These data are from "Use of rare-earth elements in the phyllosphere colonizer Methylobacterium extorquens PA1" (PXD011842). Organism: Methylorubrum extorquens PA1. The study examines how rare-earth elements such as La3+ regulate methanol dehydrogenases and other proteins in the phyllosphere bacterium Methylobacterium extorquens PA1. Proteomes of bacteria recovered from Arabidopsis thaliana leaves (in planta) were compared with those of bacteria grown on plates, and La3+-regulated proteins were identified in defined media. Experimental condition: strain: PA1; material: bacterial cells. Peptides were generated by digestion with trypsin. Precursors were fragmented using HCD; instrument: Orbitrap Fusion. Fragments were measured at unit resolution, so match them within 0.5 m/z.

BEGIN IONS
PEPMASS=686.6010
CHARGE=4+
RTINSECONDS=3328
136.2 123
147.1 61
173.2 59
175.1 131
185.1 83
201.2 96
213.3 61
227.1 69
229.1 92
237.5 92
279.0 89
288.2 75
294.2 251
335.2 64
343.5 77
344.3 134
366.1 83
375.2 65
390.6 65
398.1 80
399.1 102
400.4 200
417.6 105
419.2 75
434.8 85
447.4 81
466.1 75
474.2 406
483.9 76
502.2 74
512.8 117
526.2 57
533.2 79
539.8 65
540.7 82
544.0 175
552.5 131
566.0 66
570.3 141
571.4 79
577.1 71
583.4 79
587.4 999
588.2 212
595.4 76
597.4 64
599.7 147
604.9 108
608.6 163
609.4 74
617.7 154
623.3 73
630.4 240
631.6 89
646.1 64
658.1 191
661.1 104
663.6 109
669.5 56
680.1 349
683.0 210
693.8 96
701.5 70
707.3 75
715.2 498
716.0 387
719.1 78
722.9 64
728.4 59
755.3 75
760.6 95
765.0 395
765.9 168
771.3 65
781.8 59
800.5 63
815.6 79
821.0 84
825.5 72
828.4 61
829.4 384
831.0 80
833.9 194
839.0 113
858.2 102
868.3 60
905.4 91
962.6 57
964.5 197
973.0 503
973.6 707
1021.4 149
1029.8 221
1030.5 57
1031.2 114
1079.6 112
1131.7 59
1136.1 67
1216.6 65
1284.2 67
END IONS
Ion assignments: 136.2 Y immonium; 175.1 y1; 279.0 b2; 294.2 y5(2+); 366.1 b3; 400.4 y7(2+); 474.2 y4; 544.0 y10(2+); 570.3 y5-17; 587.4 y5; 588.2 y5 13C; 630.4 b11(2+); 658.1 y12(2+); 680.1 b12(2+); 693.8 y13(2+); 715.2 b13(2+) or y20(3+); 760.6 y21(3+); 765.0 b14(2+); 829.4 b15(2+); 858.2 b16(2+); 962.6 b8; 973.0 b18(2+); 1029.8 b19(2+) or y9
Proposed sequence: YDSVHGRFPAEVAVEGDDIVINGKR (confidence 0.99)
PTMs: none | Monoisotopic mass: 2742.3725 Da | Mass error: +0.9 ppm | Intensity explained: 43% | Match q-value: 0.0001